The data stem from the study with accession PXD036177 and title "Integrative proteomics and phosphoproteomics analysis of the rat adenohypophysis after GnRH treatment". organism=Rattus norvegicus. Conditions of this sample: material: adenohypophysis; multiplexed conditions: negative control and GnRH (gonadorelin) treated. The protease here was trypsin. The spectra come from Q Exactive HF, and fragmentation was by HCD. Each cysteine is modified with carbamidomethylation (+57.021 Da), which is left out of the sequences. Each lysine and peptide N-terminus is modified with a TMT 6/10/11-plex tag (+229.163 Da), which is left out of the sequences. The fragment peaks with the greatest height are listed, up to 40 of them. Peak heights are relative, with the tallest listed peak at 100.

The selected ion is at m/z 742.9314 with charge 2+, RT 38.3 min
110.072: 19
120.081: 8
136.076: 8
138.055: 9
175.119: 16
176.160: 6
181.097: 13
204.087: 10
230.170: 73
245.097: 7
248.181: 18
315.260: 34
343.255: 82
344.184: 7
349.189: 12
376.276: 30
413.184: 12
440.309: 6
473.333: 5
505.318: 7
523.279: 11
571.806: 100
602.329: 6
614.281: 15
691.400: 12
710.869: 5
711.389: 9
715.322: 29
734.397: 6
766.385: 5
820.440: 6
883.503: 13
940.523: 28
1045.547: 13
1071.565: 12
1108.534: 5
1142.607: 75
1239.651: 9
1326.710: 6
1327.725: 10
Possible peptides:
1) LPPQEWEK | confident
PTMs: only the fixed ones; Molecular formula: C64[13C]8H111N13[15N]2O18; Monoisotopic mass: 1483.8441 Da; Precursor mass error: +2.8 ppm; Protein match: Alpha-1,3/1,6-mannosyltransferase ALG2 (Alg2, A6KJG8); Protein positions: 254-261; Neutral mass: 1483.848 Da; Stretches of unproven order: P3-Q4
Labelled peaks:
110.072: 19 (?)
120.081: 8 (?)
136.076: 8 (?)
138.055: 9 (?)
175.119: 16 (?)
176.160: 6 (?)
181.097: 13 (?)
204.087: 10 (?)
230.170: 73 (intact tag)
245.097: 7 (?)
248.181: 18 (?)
315.260: 34 (a1)
343.255: 82 (b1)
344.184: 7 (?)
349.189: 12 (?)
376.276: 30 (y1)
413.184: 12 (?)
440.309: 6 (b2)
473.333: 5 (?)
505.318: 7 (y2)
523.279: 11 (y6++)
571.806: 100 (y7++)
602.329: 6 (?)
614.281: 15 (?)
691.400: 12 (y3)
710.869: 5 (?)
711.389: 9 (?)
715.322: 29 (?)
734.397: 6 (?)
766.385: 5 (?)
820.440: 6 (y4)
883.503: 13 (?)
940.523: 28 (?)
1045.547: 13 (y6)
1071.565: 12 (?)
1108.534: 5 (?)
1142.607: 75 (y7)
1239.651: 9 (?)
1326.710: 6 (?)
1327.725: 10 (?)